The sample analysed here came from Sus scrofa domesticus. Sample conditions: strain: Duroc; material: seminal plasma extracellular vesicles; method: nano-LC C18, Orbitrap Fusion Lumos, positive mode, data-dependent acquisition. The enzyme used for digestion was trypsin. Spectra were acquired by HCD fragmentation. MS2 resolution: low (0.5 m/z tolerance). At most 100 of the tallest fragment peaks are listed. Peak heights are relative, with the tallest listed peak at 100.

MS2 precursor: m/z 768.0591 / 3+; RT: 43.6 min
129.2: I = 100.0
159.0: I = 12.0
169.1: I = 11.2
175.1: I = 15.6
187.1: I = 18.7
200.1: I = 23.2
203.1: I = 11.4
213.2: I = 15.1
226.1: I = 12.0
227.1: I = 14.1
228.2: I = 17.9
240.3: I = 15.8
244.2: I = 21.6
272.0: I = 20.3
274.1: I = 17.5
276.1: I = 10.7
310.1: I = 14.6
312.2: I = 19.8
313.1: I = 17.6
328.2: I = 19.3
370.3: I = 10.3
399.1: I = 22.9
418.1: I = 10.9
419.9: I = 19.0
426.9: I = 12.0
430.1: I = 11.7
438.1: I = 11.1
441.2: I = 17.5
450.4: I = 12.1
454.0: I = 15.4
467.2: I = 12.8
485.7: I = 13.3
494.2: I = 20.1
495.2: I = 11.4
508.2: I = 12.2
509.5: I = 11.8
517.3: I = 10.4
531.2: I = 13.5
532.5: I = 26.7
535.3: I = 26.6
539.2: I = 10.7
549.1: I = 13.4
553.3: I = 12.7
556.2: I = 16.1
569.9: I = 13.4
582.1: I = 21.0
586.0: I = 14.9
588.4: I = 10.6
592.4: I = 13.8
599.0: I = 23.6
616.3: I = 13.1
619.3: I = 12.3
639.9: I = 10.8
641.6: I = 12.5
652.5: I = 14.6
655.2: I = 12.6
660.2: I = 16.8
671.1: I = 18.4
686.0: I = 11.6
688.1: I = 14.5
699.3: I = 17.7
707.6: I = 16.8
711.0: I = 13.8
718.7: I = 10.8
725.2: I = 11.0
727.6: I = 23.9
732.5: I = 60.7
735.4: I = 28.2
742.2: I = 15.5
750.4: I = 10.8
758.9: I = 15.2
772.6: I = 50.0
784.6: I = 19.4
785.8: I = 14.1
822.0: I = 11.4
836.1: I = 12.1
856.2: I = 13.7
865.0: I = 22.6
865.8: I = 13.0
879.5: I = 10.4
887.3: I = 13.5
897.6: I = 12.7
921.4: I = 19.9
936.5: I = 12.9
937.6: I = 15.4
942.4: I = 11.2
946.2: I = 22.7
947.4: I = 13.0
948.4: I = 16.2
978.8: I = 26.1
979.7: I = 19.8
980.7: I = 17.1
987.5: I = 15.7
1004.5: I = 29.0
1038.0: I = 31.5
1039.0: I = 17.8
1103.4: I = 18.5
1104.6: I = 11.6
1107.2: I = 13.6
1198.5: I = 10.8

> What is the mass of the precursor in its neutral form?
Result 2301.155 Da; calc: (m/z − 1.00728) × 3.

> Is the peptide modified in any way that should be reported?
Yes, it carries carbamidomethylation on C16.

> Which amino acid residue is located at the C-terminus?
Arginine, i.e. R.

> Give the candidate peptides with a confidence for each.
VKDSDDVPMVLVGNKC(cam)DLAAR (99%)

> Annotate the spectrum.
y(1) (175.1), y(9) (1004.5), y(14)^2+ (772.6), y(15)^2+ (822.0), y(19)^2+ (1038.0), b(6) (660.2), b(9) (987.5), a(2) (200.1), b(2) or y(2)-H2O (228.2), b(4) or y(4) (430.1), b(14)^2+ or y(20)^3+ (735.4), y(16)^2+ or b(16)^2+ (879.5)

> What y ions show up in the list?
y1, y9, y14, y15 and y19.